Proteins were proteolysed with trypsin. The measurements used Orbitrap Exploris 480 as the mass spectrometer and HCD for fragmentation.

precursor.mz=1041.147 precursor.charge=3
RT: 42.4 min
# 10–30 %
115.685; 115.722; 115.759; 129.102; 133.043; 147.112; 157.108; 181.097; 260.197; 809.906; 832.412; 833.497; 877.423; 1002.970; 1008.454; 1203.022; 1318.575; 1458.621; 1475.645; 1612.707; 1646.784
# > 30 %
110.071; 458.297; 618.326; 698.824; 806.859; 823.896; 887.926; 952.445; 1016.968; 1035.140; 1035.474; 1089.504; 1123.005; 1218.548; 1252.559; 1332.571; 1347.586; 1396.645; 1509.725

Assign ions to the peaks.
b16++ (1016.968), precursor-NH3+++ (1035.474), y9 (1089.504), y4 (458.297), b12 (1509.725), H immonium (110.071), b15++ (952.445), b14++ (887.926), b13++ (823.896), y11 (1347.586), y13++ (806.859), b21++ (1332.571), b11++ (698.824), b11 (1396.645), b18++ (1123.005), b20++ (1252.559), precursor-H2O+++ (1035.140), y5 (618.326), y10 (1218.548), y12 (1475.645), C(cam) immonium (133.043), y2 (260.197), y1-H2O (129.102), y1 (147.112), y12-NH3 (1458.621), b19++ (1203.022), y7 (877.423), b16-NH3++ (1008.454), y13 (1612.707), b13 (1646.784), b7 (833.497)

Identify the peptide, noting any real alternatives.
RPPLLQQC[Carbamidomethyl]C[Carbamidomethyl]NELHQEEPDC[Carbamidomethyl]VC[Carbamidomethyl]PTLK
Chance of being right: 99%
Other possibilities: none

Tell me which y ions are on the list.
y1, y2, y4, y5, y7, y9, y10, y11, y12 and y13.